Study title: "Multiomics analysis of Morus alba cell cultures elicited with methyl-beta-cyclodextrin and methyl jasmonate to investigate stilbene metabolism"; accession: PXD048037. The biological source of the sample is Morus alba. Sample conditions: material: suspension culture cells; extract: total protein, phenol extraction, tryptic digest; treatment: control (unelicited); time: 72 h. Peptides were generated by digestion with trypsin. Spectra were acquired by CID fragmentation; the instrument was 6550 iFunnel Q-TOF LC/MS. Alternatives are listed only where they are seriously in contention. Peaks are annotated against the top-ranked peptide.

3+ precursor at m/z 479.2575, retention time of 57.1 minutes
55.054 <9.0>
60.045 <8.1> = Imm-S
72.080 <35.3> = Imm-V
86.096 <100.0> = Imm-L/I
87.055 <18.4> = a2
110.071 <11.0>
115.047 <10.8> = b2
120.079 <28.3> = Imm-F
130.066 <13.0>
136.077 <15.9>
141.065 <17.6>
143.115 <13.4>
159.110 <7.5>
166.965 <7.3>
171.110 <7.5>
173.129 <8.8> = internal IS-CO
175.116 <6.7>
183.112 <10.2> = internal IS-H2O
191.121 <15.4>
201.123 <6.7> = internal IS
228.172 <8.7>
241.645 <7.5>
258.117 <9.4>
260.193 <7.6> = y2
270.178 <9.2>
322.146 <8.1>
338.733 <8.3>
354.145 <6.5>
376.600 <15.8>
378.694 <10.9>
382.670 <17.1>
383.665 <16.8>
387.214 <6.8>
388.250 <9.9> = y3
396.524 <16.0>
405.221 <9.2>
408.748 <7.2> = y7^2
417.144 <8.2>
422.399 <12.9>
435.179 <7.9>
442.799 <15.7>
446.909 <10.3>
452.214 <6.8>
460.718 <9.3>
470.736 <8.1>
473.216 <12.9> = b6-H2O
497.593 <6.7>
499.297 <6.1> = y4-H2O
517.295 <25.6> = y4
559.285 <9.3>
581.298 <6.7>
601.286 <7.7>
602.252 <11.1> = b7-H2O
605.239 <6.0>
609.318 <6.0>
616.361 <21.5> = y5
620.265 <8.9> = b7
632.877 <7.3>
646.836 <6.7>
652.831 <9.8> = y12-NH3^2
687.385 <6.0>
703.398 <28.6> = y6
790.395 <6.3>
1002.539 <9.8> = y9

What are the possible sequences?
#1 GGAFTGEISVEQLK (confidence 0.90)

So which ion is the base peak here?
What appears at m/z 86.096 is Imm-L/I, namely the immonium ion of leucine or isoleucine.

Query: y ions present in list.
y2, y3, y4, y5, y6, y7 and y9.

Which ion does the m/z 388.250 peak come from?
Identity of m/z 388.250: y3 - the last 3 residues (QLK), charge 1+.